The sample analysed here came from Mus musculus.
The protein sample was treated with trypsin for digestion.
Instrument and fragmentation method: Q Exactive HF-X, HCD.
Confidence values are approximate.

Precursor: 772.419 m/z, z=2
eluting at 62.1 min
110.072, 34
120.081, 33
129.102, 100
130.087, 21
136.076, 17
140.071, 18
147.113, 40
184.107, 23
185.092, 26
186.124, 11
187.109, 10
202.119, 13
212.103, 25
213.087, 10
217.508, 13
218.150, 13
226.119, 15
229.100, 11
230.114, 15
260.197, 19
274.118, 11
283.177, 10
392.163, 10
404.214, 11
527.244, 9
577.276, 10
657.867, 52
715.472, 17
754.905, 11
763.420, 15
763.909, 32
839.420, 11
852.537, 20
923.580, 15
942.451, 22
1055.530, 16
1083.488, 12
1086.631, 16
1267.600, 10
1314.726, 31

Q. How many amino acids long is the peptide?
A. 14 residues long.

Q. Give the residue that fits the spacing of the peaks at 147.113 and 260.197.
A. Observed difference: 113.084. Matching residue: leucine or isoleucine (L/I). Residue mass: 113.084.

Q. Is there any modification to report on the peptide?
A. No, none to report.

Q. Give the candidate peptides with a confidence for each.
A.
- QTPMYAHSIAALLK, confident

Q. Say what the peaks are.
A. y(1) at 147.113, y(2) at 260.197, y(7) at 715.472, y(8) at 852.537, y(10) at 1086.631, y(12) at 1314.726, y(12)^2+ at 657.867, b(2) at 230.114, y(1)-18 at 129.102, y(1)-17 at 130.087, b(2)-18 at 212.103, b(2)-17 at 213.087, b(10)-17 at 1083.488, b(11)-18^2+ at 577.276, a(2) at 202.119, precursor-18^2+ at 763.420, precursor-17^2+ at 763.909, int. PM at 229.100, int. PMY at 392.163, immonium H at 110.072, immonium Y at 136.076